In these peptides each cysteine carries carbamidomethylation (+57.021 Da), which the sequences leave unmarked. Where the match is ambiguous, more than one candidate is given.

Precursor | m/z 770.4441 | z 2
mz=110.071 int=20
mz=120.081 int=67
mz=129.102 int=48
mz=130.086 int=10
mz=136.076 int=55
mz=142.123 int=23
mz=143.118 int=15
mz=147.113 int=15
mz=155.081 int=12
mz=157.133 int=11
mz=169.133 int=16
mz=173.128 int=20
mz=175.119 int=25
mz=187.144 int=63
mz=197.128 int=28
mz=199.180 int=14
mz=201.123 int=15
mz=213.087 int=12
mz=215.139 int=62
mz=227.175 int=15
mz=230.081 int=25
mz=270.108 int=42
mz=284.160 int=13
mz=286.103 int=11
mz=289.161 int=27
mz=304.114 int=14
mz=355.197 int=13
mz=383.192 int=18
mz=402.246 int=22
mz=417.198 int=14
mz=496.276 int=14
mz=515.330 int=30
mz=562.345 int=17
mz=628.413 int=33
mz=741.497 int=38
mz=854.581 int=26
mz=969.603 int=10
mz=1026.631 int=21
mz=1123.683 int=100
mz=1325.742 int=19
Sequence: LTSDPGDIIILLGGR 0.99
PTMs: none | Calculated monoisotopic mass: 1538.8668 Da | Intensity explained: 66% | Backbone bonds with an ion: 11 of 14 | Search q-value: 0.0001 | Observed mass: 1538.874 Da | Order taken from the database: L1-T2, S3-D4
Fragment ions: 1123.683 = y11, 187.144 = a2, 215.139 = b2, 270.108 = DPG internal, 741.497 = y7, 628.413 = y6, 515.330 = y5, 197.128 = b2-H2O, 289.161 = y3, 854.581 = y8, 175.119 = y1, 402.246 = y4, 1026.631 = y10, 1325.742 = y13, 383.192 = PGDI internal, 562.345 = y11^2+, 227.175 = II internal, 496.276 = PGDII internal, 199.180 = II-CO internal, 304.114 = TSD internal, 417.198 = b4, 284.160 = b3-H2O, 213.087 = DP internal, 155.081 = PG internal, 286.103 = TSD-H2O internal, 969.603 = y9

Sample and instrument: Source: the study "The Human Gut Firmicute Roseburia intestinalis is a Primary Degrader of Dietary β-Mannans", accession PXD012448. organism=Roseburia intestinalis L1-82. Experimental condition: strain: L1-82; genome: PRJNA30005; medium: YCFA with 0.5% glucose; time: mid-exponential phase. Proteins were digested with trypsin. The measurements used Q Exactive as the mass spectrometer and HCD for fragmentation.